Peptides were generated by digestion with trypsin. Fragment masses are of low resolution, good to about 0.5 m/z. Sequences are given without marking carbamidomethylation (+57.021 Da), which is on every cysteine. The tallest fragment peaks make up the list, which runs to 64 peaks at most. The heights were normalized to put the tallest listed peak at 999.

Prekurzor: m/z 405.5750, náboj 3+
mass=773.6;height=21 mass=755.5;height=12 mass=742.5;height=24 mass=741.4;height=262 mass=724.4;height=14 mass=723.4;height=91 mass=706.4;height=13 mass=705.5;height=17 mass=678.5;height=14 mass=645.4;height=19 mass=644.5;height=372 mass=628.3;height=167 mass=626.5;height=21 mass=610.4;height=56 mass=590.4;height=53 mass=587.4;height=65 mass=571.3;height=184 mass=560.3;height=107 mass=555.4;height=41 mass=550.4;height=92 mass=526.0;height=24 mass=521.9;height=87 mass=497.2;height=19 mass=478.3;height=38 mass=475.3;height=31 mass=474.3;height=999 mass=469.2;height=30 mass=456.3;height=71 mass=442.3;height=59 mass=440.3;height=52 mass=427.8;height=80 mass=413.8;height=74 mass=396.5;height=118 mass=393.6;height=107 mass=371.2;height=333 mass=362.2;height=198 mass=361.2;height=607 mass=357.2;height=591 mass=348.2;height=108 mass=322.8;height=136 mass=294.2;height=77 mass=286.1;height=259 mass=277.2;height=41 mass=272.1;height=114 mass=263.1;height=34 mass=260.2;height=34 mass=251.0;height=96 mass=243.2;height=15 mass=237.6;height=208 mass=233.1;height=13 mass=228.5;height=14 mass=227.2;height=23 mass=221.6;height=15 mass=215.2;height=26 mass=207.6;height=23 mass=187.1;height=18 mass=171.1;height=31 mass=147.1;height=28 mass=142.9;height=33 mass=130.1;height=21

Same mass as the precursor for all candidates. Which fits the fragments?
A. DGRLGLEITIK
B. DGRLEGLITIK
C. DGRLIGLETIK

DGRLEGLITIK, choice B.

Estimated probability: 99%
Peaks accounted for: 130.1 (y1-NH3); 147.1 (y1); 237.6 (y4²⁺); 260.2 (y2); 277.2 (b5-H2O²⁺); 286.1 (b5²⁺); 294.2 (y5²⁺); 322.8 (y6²⁺); 348.2 (y9³⁺); 361.2 (y3); 362.2 (y3 iso1); 371.2 (b7²⁺); 427.8 (b8²⁺); 442.3 (b4); 456.3 (y4-H2O); 474.3 (y4); 475.3 (y4 iso1); 478.3 (b9²⁺); 521.9 (y9²⁺); 550.4 (y10²⁺); 571.3 (b5); 587.4 (y5); 610.4 (b6-H2O); 628.3 (b6); 644.5 (y6); 645.4 (y6 iso1); 723.4 (b7-H2O); 724.4 (b7-H2O iso1); 741.4 (b7); 742.5 (b7 iso1); 773.6 (y7)